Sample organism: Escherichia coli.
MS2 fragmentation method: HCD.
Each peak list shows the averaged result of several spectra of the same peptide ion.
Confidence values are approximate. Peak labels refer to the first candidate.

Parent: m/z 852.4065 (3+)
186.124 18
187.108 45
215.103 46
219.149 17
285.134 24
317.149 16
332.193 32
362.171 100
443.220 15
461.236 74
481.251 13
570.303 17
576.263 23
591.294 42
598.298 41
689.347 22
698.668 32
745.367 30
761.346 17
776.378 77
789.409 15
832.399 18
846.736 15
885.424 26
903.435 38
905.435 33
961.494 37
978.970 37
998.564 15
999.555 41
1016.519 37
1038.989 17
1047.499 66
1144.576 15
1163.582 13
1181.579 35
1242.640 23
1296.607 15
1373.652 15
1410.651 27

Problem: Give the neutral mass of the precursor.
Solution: 2554.198 Da, i.e. (m/z − 1.00728) × 3.

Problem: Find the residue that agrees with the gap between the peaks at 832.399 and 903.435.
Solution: The gap comes to 71.036. The residue that fits is alanine (A), residue mass 71.037.

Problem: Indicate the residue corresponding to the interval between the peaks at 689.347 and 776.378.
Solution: They sit 87.031 apart, and that matches serine (S) (residue mass 87.032).

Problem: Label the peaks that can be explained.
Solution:
| m/z | ion |
|---|---|
| 332.193 | y3 +GQK |
| 576.263 | y5 +DE |
| 689.347 | y6 +L |
| 776.378 | y7 +S |
| 215.103 | b2 +DV |
| 362.171 | b3 +F |
| 461.236 | b4 +V |
| 598.298 | b5 +H |
| 745.367 | b6 +F |
| 832.399 | b7 +S |
| 903.435 | b8 +A |
| 1016.519 | b9 +I |
| 1144.576 | b10 +Q |
| 1373.652 | b12 +ND |
| 443.220 | y4-H2O |
| 761.346 | y13-H2O++ |
| 885.424 | b8-H2O |
| 1038.989 | b18-H2O++ |
| 187.108 | a2 |
| 570.303 | a5 |
| 846.736 | p-NH3+++ |
| 285.134 | int(HF) |

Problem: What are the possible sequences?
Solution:
1. DVFVHFSAIQNDGYK(cm)SLDEGQK (prob. 99%)

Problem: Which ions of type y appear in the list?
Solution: y3, y5, y6 and y7.

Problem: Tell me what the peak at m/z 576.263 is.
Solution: The annotation at m/z 576.263 is y5, which stands for the last 5 residues (DEGQK), charge 1+.

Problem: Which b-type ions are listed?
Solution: b2, b3, b4, b5, b6, b7, b8, b9, b10 and b12.

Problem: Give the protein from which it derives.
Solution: Cold shock protein CspA (cspA, P0A9X9), residues 29 to 50.